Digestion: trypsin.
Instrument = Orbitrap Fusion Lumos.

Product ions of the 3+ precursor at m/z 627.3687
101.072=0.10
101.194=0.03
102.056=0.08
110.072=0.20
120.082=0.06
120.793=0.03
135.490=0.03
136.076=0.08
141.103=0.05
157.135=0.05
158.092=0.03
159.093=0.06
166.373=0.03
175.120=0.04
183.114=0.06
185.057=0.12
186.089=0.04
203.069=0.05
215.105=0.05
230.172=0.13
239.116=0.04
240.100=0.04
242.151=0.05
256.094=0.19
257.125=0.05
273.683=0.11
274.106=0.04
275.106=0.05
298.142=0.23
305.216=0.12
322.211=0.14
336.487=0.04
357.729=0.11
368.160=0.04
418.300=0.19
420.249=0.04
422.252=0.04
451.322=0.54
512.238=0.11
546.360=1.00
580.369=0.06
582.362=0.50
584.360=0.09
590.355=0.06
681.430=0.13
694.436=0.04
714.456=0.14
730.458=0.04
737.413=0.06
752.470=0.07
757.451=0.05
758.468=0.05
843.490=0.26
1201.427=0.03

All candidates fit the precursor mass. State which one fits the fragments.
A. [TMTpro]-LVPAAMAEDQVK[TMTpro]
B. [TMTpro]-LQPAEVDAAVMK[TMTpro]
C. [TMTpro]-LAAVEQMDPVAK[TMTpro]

Option B: [TMTpro]-LQPAEVDAAVMK[TMTpro].

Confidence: confident
Ion assignments: 101.072 is imm. Q | 102.056 is imm. E | 215.105 is int(VD) | 242.151 is int(AAV) | 298.142 is int(PAE) | 305.216 is cleaved tag | 418.300 is b1 | 451.322 is y1 | 512.238 is int(PAEVD) | 546.360 is b2 | 582.362 is y2 | 681.430 is y3 | 714.456 is b4 | 752.470 is y4 | 843.490 is b5